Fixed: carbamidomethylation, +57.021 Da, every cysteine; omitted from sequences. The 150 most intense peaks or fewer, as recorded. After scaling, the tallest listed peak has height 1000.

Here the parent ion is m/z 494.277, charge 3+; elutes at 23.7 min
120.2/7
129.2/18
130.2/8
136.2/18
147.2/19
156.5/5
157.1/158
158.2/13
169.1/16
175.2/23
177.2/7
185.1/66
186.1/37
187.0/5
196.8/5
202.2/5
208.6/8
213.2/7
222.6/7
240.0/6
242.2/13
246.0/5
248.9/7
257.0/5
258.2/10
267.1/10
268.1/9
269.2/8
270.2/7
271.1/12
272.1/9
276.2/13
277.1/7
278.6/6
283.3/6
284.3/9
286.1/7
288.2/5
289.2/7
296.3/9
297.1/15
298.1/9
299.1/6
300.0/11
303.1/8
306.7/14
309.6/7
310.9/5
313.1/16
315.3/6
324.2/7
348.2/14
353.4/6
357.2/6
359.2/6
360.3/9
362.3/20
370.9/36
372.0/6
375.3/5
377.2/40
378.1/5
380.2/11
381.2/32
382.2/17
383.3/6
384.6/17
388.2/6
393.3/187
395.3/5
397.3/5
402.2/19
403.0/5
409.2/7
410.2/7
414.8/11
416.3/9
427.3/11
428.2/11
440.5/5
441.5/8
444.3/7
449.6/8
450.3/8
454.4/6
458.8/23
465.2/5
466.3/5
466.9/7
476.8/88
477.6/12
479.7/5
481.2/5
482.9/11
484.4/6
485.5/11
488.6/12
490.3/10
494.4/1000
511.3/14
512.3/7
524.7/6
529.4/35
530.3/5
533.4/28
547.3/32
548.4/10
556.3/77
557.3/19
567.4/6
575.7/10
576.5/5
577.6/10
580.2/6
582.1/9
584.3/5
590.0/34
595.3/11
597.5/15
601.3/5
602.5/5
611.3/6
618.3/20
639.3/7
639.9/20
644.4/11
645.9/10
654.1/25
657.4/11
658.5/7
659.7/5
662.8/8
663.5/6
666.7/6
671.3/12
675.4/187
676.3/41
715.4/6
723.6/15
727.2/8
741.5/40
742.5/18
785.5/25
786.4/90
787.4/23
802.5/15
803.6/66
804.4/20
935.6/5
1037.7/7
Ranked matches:
#1 MRRPAQPDLIQR | 99%
Modifications: none; Formula: C62H109N23O17S; Backbone bonds with an ion: 9 of 11; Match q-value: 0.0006; Neutral mass: 1479.809 Da
Ions assigned: y1 at 175.2 | y4 at 529.4 | y5 at 644.4 | y6 at 741.5 | y9 at 1037.7 | y10^2 at 597.5 | y11^2 at 675.4 | b2 at 288.2 | b3 at 444.3 | b6^2 at 370.9 | b8^2 at 476.8 | b9^2 at 533.4 | b10^2 at 590.0 | b11^2 at 654.1 | y1-H2O at 157.1 | y4 iso1 at 530.3 | y6 iso1 at 742.5

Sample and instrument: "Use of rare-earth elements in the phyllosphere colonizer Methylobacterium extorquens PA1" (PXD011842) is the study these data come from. Sample species: Methylorubrum extorquens PA1. The sample: strain: PA1; material: bacterial cells; setting: in planta (Arabidopsis thaliana phyllosphere). Proteolysis was carried out with trypsin. MS instrument: Orbitrap Fusion | fragmentation: HCD. Low-resolution MS/MS; allow 0.5 m/z on fragment masses.